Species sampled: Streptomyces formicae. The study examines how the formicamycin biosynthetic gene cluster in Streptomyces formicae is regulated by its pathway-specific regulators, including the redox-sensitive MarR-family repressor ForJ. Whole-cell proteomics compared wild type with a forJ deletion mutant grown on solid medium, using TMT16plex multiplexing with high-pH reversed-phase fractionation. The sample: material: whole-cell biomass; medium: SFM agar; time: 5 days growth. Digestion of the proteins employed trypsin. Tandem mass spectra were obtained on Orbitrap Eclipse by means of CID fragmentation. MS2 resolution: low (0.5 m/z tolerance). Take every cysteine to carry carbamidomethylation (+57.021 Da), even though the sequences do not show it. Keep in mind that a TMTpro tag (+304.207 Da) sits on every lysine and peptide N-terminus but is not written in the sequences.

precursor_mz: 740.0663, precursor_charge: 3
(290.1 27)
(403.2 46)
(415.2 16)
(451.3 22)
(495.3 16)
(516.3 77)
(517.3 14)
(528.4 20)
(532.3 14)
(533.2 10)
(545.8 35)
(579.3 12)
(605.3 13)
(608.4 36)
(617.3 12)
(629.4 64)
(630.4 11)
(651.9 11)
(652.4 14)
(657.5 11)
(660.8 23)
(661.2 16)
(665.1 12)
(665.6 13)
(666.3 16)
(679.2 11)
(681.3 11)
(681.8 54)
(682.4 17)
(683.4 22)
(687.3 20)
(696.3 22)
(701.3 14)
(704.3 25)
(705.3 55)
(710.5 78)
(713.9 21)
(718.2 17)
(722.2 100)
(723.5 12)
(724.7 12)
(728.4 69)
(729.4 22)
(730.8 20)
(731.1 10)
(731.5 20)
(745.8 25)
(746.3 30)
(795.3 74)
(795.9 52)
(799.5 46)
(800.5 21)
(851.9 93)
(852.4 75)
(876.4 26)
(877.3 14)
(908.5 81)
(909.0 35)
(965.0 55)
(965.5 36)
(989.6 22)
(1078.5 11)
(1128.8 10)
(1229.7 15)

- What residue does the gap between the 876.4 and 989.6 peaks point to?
  The spacing comes out at 113.2. That corresponds to leucine or isoleucine (L/I), residue mass 113.1.

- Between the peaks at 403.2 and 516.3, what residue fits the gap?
  Here the gap is 113.1, a match for leucine or isoleucine (L/I) with its residue mass of 113.1.

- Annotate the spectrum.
  290.1 = y2+, 403.2 = y3+, 516.3 = y4+, 517.3 = y4+ M+1, 629.4 = y5+, 630.4 = y5+ M+1, 651.9 = b10-H2O++, 660.8 = b10++, 687.3 = b4-NH3+, 704.3 = b4+, 710.5 = b11++, 728.4 = y6+, 746.3 = b12++, 795.3 = b13++, 799.5 = y7+, 800.5 = y7+ M+1, 851.9 = b14++, 876.4 = b6+, 877.3 = b6+ M+1, 908.5 = b15++, 965.0 = b16++, 989.6 = b7+, 1229.7 = y11+

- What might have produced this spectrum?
  * DLNGGDLTDDVAVLLLDR: 99%